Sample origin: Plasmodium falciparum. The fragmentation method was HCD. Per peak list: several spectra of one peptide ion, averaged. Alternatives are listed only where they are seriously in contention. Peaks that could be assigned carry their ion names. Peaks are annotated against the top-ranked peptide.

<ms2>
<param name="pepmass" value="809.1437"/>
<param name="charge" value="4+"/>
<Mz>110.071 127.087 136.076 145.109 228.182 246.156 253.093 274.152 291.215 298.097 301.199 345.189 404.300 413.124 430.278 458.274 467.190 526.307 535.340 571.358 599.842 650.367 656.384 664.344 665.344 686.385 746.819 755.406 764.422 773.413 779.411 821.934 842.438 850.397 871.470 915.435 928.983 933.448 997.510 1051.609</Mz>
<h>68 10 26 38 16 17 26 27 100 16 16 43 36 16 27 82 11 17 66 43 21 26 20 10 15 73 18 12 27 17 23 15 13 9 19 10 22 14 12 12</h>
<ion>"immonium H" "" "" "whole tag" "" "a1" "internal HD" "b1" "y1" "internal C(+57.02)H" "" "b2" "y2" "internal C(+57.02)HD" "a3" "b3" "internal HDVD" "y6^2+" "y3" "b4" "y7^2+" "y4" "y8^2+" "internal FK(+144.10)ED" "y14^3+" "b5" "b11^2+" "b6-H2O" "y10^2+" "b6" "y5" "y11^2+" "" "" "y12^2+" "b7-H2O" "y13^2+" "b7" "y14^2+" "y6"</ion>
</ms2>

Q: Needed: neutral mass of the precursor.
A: The value is 3232.546 Da, the product of (m/z − 1.00728) and 4.

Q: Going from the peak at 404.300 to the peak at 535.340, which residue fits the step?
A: Subtraction gives 131.040, which matches the residue mass of methionine (M) (131.040).

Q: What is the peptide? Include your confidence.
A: (+144.10)-EALLDSC(+57.02)FC(+57.02)HDVDSELFK(+144.10)EDMLK(+144.10)
Estimated confidence: confident

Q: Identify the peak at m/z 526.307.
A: You are looking at y6^2+ at m/z 526.307, which corresponds to the last 6 residues (KEDMLK), charge 2+.

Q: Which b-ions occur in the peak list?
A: b1, b2, b3, b4, b5, b6, b7 and b11.

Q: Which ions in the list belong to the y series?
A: y1, y2, y3, y4, y5, y6, y7, y8, y10, y11, y12, y13 and y14.